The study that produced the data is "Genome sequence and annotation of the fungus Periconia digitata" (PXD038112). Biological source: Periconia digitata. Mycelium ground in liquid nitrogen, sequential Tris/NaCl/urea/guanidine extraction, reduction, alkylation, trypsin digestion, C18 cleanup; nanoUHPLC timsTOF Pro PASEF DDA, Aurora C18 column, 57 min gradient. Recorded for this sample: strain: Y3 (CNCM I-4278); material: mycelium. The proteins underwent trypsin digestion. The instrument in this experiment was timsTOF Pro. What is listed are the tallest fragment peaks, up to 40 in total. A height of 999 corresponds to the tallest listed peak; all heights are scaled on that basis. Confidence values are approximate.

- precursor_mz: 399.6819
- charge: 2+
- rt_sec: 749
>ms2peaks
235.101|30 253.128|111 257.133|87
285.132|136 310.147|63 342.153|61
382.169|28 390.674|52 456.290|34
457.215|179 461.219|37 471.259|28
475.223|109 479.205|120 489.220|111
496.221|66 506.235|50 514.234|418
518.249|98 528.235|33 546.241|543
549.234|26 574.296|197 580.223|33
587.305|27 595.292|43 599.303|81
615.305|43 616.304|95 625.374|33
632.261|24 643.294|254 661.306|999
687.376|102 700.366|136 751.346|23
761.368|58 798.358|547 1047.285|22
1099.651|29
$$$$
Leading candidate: HFGFGPH [99%]
PTMs: none
Explained intensity: 69%
Cleavages seen: 6 of 6
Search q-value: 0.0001
Cleavage: one end was not made by the enzyme
Fragment matches:
- 253.13: y2
- 285.13: b2
- 310.15: y3
- 342.15: b3
- 457.22: y4
- 489.22: b4
- 514.23: y5
- 518.25: a5
- 528.24: b5-H2O
- 546.24: b5
- 643.29: b6
- 661.31: y6
- 798.36: precursor